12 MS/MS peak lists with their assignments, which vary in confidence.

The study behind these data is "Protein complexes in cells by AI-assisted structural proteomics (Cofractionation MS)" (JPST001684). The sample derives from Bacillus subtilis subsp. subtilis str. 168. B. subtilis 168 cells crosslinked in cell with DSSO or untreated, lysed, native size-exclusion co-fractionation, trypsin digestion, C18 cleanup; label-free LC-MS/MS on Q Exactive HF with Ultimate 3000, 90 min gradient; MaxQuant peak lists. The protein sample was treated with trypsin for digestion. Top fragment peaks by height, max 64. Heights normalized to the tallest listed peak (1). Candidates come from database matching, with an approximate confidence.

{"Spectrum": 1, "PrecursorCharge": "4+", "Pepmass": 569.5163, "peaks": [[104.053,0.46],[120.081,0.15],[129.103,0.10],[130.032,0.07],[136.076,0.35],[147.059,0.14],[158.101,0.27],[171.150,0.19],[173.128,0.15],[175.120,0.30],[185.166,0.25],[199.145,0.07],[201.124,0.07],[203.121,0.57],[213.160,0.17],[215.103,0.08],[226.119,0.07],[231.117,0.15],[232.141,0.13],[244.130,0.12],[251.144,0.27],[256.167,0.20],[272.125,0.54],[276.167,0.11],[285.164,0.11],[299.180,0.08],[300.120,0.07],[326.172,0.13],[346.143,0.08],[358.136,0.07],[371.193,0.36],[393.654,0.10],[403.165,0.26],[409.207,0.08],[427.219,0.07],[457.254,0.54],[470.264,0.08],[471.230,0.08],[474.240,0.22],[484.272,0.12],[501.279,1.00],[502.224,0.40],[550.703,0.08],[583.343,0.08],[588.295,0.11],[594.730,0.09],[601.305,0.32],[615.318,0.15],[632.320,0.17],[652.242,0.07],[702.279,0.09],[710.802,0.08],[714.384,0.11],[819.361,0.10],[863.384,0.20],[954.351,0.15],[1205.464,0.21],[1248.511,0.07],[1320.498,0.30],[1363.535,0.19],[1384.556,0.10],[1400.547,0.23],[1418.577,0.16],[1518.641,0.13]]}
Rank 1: MVDGVVLVVDAYEGC(+71.04)MPQTR + a sodium ion in place of a proton (+21.982 Da) (site open) [40%] or something else [60%]
Identified fragments:
175.120  y1 +R
276.167  y2 +T
501.279  y4 +PQ
251.144  y4(2+)
632.320  y5 +M
863.384  y7 +GC[+71.0371]
1248.511  y10 +AYE[+21.9819]
1363.535  y11 +D
231.117  b2 +MV
346.143  b3 +D
403.165  b4 +G
502.224  b5 +V
601.305  b6 +V
714.384  b7 +L
203.121  a2
474.240  a5
171.150  internal VV-CO
185.166  internal VL-CO
199.145  internal VV
213.160  internal VL
215.103  internal VD
226.119  internal PQ
256.167  internal GVV
272.125  internal VDG
371.193  internal VDGV
104.053  immonium M
136.076  immonium Y

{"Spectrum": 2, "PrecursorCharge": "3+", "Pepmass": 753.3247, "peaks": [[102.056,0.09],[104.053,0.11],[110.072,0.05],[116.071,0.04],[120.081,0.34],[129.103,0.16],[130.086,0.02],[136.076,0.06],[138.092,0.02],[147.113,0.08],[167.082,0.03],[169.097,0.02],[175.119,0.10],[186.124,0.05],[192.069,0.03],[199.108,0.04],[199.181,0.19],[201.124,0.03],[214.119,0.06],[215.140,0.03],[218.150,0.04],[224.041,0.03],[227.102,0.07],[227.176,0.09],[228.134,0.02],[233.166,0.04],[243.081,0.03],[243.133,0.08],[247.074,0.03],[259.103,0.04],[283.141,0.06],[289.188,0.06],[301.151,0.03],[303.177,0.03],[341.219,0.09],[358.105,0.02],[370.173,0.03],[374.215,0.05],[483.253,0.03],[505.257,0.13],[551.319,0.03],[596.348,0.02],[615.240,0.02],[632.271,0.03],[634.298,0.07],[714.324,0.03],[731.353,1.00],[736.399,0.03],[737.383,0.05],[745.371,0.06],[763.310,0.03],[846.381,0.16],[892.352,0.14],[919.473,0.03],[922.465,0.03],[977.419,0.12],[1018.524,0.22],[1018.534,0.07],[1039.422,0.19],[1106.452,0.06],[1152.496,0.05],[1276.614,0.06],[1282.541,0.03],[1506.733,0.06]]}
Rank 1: unidentified

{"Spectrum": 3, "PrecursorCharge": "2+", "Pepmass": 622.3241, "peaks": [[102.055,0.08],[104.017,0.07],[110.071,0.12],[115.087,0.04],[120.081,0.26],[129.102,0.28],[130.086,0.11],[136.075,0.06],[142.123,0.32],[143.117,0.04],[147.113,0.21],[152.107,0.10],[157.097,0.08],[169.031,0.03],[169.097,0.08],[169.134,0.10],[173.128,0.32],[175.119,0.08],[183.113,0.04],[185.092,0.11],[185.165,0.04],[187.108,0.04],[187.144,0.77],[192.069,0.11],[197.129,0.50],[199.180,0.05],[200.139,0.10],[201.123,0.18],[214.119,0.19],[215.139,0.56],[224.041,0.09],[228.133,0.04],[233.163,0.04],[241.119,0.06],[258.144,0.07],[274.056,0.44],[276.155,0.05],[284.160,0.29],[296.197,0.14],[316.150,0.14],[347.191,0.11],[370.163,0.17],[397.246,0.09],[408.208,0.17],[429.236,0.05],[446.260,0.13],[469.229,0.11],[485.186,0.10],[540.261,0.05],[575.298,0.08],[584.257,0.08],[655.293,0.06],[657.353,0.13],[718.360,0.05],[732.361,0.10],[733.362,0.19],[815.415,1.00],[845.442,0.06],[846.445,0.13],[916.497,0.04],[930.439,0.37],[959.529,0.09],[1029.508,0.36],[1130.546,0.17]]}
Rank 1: ITVDPE(+14.02)EVAEK [80%] or ITVDPEE(+14.02)VAEK [10%]
Taxon: Bacillus subtilis
Identified fragments under the best match:
147.113  y1 +K
276.155  y2 +E
347.191  y3 +A
446.260  y4 +V
575.298  y5 +E
718.360  y6 +E(+14.02)
815.415  y7 +P
408.208  y7(2+)
930.439  y8 +D
1029.508  y9 +V
1130.546  y10 +T
215.139  b2 +IT
429.236  b4 +VD
129.102  y1-H2O
130.086  y1-NH3
258.144  y2-H2O
197.129  b2-H2O
296.197  b3-H2O
187.144  a2
173.128  internal TV-CO
183.113  internal TV-H2O
201.123  internal TV
241.119  internal PE(+14.02)
316.150  internal TVD
370.163  internal PE(+14.02)E
469.229  internal PE(+14.02)EV
485.186  internal DPE(+14.02)E
540.261  internal PE(+14.02)EVA
102.055  immonium E

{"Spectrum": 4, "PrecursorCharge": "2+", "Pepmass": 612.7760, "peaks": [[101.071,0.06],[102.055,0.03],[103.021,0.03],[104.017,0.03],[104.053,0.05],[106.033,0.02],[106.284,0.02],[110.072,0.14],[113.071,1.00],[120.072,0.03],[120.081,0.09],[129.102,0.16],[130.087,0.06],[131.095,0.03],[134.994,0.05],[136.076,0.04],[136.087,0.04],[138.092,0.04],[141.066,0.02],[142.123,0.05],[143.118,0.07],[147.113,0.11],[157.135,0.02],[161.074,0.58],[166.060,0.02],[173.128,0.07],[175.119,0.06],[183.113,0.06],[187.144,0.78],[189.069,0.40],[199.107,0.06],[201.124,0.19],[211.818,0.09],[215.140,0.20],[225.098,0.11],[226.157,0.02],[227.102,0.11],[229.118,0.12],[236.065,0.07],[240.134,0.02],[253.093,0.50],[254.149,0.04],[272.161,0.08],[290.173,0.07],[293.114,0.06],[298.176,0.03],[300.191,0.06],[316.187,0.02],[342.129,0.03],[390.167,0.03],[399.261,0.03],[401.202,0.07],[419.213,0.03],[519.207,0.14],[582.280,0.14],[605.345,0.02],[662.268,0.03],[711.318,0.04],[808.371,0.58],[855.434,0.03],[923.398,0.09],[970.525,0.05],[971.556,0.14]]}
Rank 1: GMLDPEYEE(+14.02)K [90%]
Mass error: -0.5 ppm
Explained intensity: 37%
Backbone bonds with an ion: 8 of 9
Taxon: Bacillus subtilis
Residues whose order the peaks leave open: G1-M2
Identified fragments:
147.113  y1 +K
290.173  y2 +E(+14.02)
419.213  y3 +E
582.280  y4 +Y
711.318  y5 +E
808.371  y6 +P
923.398  y7 +D
189.069  b2 +GM
129.102  y1-H2O
130.087  y1-NH3
272.161  y2-H2O
401.202  y3-H2O
161.074  a2
342.129  internal DPE
390.167  internal PEY
519.207  internal PEYE
662.268  internal PEYEE(+14.02)
102.055  immonium E
104.053  immonium M
136.076  immonium Y

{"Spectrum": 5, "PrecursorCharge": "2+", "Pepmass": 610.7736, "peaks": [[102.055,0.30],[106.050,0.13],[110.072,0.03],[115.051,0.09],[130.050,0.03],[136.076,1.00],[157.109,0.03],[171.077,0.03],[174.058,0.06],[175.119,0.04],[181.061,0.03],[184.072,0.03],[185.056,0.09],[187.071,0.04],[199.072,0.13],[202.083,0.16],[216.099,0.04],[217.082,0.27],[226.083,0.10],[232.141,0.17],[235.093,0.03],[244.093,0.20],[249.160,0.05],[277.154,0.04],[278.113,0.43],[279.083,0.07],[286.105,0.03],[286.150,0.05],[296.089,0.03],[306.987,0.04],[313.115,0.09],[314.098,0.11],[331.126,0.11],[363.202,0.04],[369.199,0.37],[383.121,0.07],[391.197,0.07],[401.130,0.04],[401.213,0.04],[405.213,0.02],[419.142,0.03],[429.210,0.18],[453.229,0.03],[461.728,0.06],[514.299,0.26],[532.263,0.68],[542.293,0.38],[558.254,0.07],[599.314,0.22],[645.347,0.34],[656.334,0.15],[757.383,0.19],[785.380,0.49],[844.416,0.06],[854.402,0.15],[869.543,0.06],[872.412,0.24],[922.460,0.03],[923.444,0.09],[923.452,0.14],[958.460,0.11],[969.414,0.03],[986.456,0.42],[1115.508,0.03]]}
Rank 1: REE(+14.02)IGGESNES [75%] or RE(+14.02)EIGGESNES [10%] or something else [15%]
Taxon: Bacillus subtilis
Identified fragments under the best match:
106.050  y1 +S
235.093  y2 +E
286.150  b2 +RE
429.210  b3 +E(+14.02)
542.293  b4 +I
599.314  b5 +G
656.334  b6 +G
785.380  b7 +E
872.412  b8 +S
986.456  b9 +N
1115.508  b10 +E
558.254  b10(2+)
217.082  y2-H2O
331.126  y3-H2O
419.142  y4-NH3
854.402  b8-H2O
401.213  a3
514.299  a4
757.383  a7
844.416  a8
958.460  a9
226.083  internal GGE-H2O
244.093  internal GGE
102.055  immonium E

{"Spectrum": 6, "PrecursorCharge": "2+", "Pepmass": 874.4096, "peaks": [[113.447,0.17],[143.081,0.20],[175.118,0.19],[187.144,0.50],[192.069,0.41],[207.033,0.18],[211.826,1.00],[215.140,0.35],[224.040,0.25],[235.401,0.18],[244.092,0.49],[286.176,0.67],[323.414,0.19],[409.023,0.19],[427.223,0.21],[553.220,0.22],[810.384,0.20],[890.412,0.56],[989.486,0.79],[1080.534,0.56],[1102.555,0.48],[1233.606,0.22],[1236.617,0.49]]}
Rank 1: unknown

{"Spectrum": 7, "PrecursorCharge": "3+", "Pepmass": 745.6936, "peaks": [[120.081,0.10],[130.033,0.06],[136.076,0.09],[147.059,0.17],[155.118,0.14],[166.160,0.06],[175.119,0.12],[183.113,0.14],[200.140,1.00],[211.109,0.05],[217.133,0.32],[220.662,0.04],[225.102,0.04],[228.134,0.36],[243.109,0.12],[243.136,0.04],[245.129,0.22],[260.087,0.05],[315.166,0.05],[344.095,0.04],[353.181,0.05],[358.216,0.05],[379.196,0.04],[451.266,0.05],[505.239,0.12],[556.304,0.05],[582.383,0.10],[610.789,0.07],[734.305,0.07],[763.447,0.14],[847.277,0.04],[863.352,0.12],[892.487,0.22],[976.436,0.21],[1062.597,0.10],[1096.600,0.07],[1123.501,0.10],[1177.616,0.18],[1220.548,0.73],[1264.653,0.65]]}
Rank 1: no confident match

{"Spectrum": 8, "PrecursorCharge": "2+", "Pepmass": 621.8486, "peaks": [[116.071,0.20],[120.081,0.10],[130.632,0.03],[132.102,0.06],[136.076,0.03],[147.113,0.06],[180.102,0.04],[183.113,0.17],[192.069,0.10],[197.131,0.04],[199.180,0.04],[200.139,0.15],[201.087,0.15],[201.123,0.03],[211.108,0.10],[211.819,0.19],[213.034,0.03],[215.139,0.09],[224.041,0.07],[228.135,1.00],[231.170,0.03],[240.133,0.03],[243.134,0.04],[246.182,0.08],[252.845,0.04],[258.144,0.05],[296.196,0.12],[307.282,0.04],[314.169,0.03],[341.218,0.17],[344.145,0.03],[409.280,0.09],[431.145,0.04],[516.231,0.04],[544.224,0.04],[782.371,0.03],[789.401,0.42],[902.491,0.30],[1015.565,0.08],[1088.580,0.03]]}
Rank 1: LNIIGE(+14.02)DDIVK [40%] or LNIIGED(+14.02)DIVK [25%] or LNIIGEDD(+14.02)IVK [25%]
Taxon: Bacillus subtilis
Identified fragments under the best match:
147.113  y1 +K
246.182  y2 +V
789.401  y7
902.491  y8 +I
1015.565  y9 +I
228.135  b2 +LN
341.218  b3 +I
211.108  b2-NH3
200.139  a2
201.087  internal GE(+14.02)
314.169  internal IGE(+14.02)
344.145  internal DDI
431.145  internal GE(+14.02)DD

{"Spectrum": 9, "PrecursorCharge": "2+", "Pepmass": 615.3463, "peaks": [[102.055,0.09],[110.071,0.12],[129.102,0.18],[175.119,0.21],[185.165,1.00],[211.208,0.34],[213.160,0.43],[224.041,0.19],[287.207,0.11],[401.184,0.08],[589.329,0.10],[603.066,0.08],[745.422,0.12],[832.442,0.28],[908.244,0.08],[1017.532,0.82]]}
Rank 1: no confident match

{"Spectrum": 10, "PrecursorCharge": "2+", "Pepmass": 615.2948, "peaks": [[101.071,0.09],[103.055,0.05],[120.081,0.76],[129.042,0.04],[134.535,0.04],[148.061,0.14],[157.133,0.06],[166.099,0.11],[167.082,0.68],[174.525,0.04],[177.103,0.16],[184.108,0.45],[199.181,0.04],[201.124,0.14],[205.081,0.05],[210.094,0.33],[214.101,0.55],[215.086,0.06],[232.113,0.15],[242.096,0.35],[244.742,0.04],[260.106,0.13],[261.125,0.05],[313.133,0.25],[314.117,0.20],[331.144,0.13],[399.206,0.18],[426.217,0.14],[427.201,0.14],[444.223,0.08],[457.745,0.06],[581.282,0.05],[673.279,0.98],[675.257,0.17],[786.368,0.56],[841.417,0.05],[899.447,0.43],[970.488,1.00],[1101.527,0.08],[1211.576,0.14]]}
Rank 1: unassigned

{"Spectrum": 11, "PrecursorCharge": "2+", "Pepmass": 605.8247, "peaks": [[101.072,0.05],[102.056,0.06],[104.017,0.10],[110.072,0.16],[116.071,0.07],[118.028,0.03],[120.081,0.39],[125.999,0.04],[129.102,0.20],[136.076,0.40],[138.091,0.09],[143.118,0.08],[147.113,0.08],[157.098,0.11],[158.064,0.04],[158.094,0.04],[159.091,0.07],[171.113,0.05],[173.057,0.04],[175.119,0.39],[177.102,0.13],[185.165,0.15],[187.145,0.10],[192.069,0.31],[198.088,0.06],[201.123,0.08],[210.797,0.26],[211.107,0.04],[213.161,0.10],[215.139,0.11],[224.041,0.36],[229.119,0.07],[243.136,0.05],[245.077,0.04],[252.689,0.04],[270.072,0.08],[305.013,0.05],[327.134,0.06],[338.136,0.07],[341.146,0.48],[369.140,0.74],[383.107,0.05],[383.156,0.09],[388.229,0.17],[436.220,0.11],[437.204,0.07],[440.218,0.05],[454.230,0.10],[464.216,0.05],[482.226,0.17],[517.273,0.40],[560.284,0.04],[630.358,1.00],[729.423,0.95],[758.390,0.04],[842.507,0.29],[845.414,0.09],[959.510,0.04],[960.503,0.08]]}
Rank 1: DGD(-18.01)VLVLENVR [80%] or D(-18.01)GDVLVLENVR [10%]
Taxon: Bacillus subtilis
Identified fragments under the best match:
175.119  y1 +R
388.229  y3 +NV
517.273  y4 +E
630.358  y5 +L
729.423  y6 +V
842.507  y7 +L
173.057  b2 +DG
270.072  b3 +D(-18.01)
369.140  b4 +V
482.226  b5 +L
158.094  y1-NH3
464.216  b5-H2O
341.146  a4
454.230  a5
185.165  internal VL-CO
213.161  internal VL
215.139  internal LE-CO
243.136  internal LE
102.056  immonium E

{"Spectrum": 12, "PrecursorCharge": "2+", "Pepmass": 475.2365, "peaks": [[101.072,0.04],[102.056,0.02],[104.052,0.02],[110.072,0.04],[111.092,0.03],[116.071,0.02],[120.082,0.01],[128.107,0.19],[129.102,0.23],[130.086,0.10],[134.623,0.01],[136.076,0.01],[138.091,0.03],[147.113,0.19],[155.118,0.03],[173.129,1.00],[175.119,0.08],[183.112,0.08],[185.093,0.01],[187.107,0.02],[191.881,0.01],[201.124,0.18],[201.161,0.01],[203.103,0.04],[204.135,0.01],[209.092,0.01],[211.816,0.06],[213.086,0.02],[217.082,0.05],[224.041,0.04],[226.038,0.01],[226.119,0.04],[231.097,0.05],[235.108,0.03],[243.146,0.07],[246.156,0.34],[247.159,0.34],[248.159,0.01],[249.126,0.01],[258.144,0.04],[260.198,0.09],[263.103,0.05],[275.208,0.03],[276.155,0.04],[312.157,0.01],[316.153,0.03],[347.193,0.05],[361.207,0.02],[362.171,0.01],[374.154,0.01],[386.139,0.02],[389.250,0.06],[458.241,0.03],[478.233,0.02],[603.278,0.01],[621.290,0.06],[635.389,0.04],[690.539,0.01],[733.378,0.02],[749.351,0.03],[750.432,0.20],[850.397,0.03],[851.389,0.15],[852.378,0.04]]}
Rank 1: VTE(+14.02)QMAEK [80%] or something else [20%]
Identified fragments:
147.113  y1 +K
276.155  y2 +E
347.193  y3 +A
478.233  y4 +M
749.351  y6 +E(+14.02)Q
850.397  y7 +T
201.124  b2 +VT
603.278  b5 +E(+14.02)QM
129.102  y1-H2O
130.086  y1-NH3
258.144  y2-H2O
183.112  b2-H2O
173.129  a2
101.072  immonium Q
102.056  immonium E
104.052  immonium M